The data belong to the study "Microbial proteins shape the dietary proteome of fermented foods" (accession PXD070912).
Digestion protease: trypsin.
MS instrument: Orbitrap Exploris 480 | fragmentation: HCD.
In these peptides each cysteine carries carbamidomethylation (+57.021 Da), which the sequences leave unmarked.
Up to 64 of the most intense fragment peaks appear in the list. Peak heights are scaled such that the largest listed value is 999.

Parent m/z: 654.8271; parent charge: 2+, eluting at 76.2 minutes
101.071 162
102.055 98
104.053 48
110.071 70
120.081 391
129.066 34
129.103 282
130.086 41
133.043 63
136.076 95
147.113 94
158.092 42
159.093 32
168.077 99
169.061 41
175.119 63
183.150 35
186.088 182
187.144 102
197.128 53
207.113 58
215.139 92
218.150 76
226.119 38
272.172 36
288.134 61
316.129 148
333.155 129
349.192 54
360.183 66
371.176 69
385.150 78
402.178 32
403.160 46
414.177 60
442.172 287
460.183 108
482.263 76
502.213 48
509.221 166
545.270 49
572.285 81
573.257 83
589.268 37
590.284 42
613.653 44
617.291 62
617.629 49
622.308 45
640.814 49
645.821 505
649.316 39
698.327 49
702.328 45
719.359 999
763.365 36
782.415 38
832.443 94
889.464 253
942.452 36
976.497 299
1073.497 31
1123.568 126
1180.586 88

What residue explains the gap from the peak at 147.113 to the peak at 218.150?
Measured gap 71.037 versus residue mass 71.037: a match to alanine (A).

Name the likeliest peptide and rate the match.
#1 QGFSGLPICMAK (confidence 99%)

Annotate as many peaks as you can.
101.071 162 a_1
102.055 98 n/a
104.053 48 imm(M)
110.071 70 n/a
120.081 391 imm(F)
129.066 34 n/a
129.103 282 y_1-H2O
130.086 41 y_1-NH3
133.043 63 imm(C(cam))
136.076 95 n/a
147.113 94 y_1
158.092 42 a_2
159.093 32 n/a
168.077 99 b_2-H2O
169.061 41 b_2-NH3
175.119 63 n/a
183.150 35 n/a
186.088 182 b_2
187.144 102 n/a
197.128 53 n/a
207.113 58 n/a
215.139 92 n/a
218.150 76 y_2
226.119 38 n/a
272.172 36 n/a
288.134 61 n/a
316.129 148 b_3-NH3
333.155 129 b_3
349.192 54 y_3
360.183 66 y_6²⁺
371.176 69 PIC internal
385.150 78 n/a
402.178 32 b_4-H2O
403.160 46 b_4-NH3
414.177 60 n/a
442.172 287 n/a
460.183 108 b_5-NH3
482.263 76 n/a
502.213 48 PICM internal
509.221 166 y_4
545.270 49 n/a
572.285 81 b_6-H2O
573.257 83 PICMA internal
589.268 37 n/a
590.284 42 n/a
613.653 44 n/a
617.291 62 n/a
617.629 49 n/a
622.308 45 y_5
640.814 49 n/a
645.821 505 precursor-H2O²⁺
649.316 39 n/a
698.327 49 n/a
702.328 45 y_6-NH3
719.359 999 y_6
763.365 36 n/a
782.415 38 b_8-H2O
832.443 94 y_7
889.464 253 y_8
942.452 36 b_9-H2O
976.497 299 y_9
1073.497 31 b_10-H2O
1123.568 126 y_10
1180.586 88 y_11

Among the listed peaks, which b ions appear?
b2 and b3.